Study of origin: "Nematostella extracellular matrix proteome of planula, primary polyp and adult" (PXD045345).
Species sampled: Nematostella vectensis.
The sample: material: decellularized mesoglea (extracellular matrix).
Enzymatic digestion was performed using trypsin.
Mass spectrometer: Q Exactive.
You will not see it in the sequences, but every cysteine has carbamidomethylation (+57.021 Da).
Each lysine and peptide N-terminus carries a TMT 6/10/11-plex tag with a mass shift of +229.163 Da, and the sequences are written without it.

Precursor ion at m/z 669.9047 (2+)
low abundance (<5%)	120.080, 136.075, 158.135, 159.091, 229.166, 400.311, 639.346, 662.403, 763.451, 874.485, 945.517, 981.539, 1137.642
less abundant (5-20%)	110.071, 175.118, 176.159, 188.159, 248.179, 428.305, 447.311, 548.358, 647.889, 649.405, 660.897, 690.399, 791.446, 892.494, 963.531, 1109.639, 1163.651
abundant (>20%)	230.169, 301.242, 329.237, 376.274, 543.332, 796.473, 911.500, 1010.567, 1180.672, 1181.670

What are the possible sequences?
VVDFTTAK
Confidence: secure, 99%
Other possibilities: -

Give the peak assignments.
imm F = 120.08; intact tag = 230.17; a1 = 301.24; b1 = 329.24; y1 = 376.27; a2 = 400.31; b2 = 428.31; y2 = 447.31; b3 = 543.33; y3 = 548.36; y4 = 649.41; p-H2O^2+ = 660.90; a4 = 662.40; b4 = 690.40; a5 = 763.45; b5 = 791.45; y5 = 796.47; b6-H2O = 874.49; b6 = 892.49; y6 = 911.50; b7-H2O = 945.52; b7 = 963.53; y7 = 1010.57

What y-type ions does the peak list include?
y1, y2, y3, y4, y5, y6 and y7.